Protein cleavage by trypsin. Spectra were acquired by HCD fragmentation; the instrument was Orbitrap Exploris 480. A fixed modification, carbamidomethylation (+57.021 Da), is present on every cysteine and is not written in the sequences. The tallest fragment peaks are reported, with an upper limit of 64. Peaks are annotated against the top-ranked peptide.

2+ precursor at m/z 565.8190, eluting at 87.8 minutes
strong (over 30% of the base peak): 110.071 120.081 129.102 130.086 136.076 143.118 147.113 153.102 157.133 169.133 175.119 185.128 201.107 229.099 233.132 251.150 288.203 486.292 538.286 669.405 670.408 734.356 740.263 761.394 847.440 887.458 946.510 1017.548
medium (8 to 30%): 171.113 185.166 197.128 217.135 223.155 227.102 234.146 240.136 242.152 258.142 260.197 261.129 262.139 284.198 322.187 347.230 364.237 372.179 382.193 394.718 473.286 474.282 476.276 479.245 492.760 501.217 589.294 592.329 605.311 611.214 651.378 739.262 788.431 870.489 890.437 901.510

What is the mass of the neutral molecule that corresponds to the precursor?
Take the m/z, subtract 1.00728, multiply what remains by 2, and you get 1129.623 Da.

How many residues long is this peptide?
10 residues in total.

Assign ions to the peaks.
147.113  y1
234.146  y2
347.230  y3
476.276  y4
605.311  y5
734.356  y6
847.440  y7
946.510  y8
1017.548  y9
185.128  b2
284.198  b3
129.102  y1-H2O
130.086  y1-NH3
157.133  a2
372.179  internal LEE
501.217  internal LEEE

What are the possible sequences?
IAVLEEELSK (confident, 99%)

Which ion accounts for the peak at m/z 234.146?
The ion y2 accounts for m/z 234.146: the last 2 residues (SK), charge 1+.

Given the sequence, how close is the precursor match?
The computed m/z is 565.8188; the error is therefore +0.3 ppm.

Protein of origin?
Kinesin-like protein KIF11 (Kif11, Q6P9P6), residues 425 to 434.